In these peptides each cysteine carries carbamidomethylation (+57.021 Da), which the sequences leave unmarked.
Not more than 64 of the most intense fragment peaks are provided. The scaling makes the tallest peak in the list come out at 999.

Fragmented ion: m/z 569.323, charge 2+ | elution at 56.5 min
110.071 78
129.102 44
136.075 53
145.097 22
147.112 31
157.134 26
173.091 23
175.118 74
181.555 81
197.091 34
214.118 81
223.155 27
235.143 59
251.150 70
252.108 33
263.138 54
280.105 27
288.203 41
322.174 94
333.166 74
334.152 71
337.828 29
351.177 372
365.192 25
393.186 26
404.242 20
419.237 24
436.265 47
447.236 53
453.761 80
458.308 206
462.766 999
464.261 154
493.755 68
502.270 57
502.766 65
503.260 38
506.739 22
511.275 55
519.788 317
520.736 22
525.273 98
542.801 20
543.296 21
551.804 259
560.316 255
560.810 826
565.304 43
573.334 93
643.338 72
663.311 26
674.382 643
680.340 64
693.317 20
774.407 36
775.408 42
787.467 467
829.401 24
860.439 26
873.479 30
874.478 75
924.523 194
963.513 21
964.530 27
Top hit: VNHLTDGIIR
Match confidence: confident, 99%
Alternative assignments: -
Modifications: none
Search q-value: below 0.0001
Protein: Cis-aconitate decarboxylase (Acod1, P54987)
Protein's organism: Mus musculus
Stretches of unproven order: G7-I8
Assignments: 110.07 is H immonium, 175.12 is y1, 197.09 is b2-NH3, 214.12 is b2, 223.16 is int. HL-CO, 251.15 is int. HL, 252.11 is int. NH, 288.20 is y2, 333.17 is b3-H2O, 334.15 is b3-NH3, 351.18 is b3, 365.19 is int. NHL, 436.27 is a4, 447.24 is b4-NH3, 453.76 is y8-H2O++, 458.31 is y4, 462.77 is y8++, 464.26 is b4, 511.28 is y9-NH3++, 519.79 is y9++, 560.32 is parent-H2O++, 560.81 is parent-NH3++, 565.30 is b5, 573.33 is y5, 663.31 is b6-NH3, 674.38 is y6, 680.34 is b6, 787.47 is y7, 924.52 is y8

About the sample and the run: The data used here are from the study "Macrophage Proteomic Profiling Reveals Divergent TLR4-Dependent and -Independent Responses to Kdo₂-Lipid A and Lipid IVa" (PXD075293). The sample material stems from Mus musculus. Sample conditions: strain: immortalized bone-marrow-derived macrophages (iBMDM); material: cells; genotype: wild type; treatment: Pam3CSK4 priming then transfected Kdo2-lipid A (double stimulation); time: 6 h priming then 24 h transfection. The enzyme used for digestion was trypsin. Spectra were recorded on LTQ Orbitrap Elite using HCD fragmentation.